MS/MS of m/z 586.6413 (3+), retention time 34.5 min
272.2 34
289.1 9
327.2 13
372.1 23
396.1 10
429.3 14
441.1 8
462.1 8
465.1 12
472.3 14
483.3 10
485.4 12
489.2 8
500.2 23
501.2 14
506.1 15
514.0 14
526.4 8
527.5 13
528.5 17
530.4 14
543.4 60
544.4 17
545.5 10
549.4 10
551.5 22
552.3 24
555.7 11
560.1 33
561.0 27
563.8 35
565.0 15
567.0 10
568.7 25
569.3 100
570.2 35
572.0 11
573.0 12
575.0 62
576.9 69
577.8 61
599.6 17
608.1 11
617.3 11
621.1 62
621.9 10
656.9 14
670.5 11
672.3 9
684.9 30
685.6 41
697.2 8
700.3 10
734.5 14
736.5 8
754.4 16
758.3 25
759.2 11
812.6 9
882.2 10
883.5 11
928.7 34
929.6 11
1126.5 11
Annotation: {"y_5^2": 272.2, "b_4-H2O or y_4-NH3": 429.3, "y_9^2": 465.1, "b_5-H2O or y_15-H2O^3": 500.2, "y_5-NH3": 526.4, "b_10-H2O^2": 528.5, "y_5": 543.4, "y_5 M+1": 544.4, "b_11-H2O^2": 563.8, "b_11^2": 573.0, "b_12-H2O^2": 599.6, "y_12^2": 621.1, "y_14^2": 684.9, "y_7 or b_14^2": 685.6, "y_9": 928.7, "y_9 M+1": 929.6}
Best hit: ELM[+15.9949]GATNPKDAAPGTIR
Assignment confidence: very high, 99%
Elemental formula: C73H124N22O26S | Theoretical neutral mass: 1756.8778 Da | Precursor error: +13.8 ppm | Share of listed intensity explained: 32% | Bond coverage: 5 of 16 | Order taken from the database: E1-M3, G4-A5, T6-P8, K9-A11, P13-R17

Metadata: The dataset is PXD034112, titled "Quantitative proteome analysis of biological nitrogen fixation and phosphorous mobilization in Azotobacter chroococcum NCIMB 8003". The sample: organism: Azotobacter chroococcum; strain: NCIMB 8003; material: cells. Cleaved with trypsin. The fragmentation method was CID, and the measurements were made on Orbitrap Fusion. Expect fragment mass errors of up to 0.5 m/z.